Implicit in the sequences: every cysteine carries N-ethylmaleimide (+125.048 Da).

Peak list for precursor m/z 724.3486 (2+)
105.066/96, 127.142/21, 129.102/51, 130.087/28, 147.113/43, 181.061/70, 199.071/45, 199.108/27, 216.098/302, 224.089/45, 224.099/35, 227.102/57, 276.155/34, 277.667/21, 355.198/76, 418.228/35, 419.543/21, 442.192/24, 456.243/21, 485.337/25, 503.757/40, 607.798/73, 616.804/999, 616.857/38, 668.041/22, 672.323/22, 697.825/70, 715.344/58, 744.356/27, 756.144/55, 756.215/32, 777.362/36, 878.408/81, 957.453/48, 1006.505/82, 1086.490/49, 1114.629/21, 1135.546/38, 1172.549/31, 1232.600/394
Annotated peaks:
y11++	616.804
y11	1232.600
b2	216.098
y9	1006.505
y8	878.408
int(PEK)	355.198
y11-H2O++	607.798
parent-H2O++	715.344
int(PE)	227.102
y1-H2O	129.102
b2-NH3	199.071
y1	147.113
y9++	503.757
y10	1135.546
y7	777.362
y4	418.228
y2	276.155
b11	1172.549
y1-NH3	130.087
int(PE-CO)	199.108
b4	442.192
y12-NH3++	672.323
int(PEKT)	456.243
Putative IDs:
* SQPEKTETEAAEK [99%]
Modified residues: none
Bond coverage: 8 of 12
Observed mass: 1446.683 Da
Stretches of unproven order: S1-Q2, E7-E9

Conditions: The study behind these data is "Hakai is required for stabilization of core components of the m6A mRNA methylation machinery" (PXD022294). Organism: Drosophila melanogaster. Experimental condition: strain: S2R+; material: cells; genotype: control knockdown (lacZ dsRNA). Protease: trypsin. MS/MS on Q Exactive Plus, fragmentation by HCD.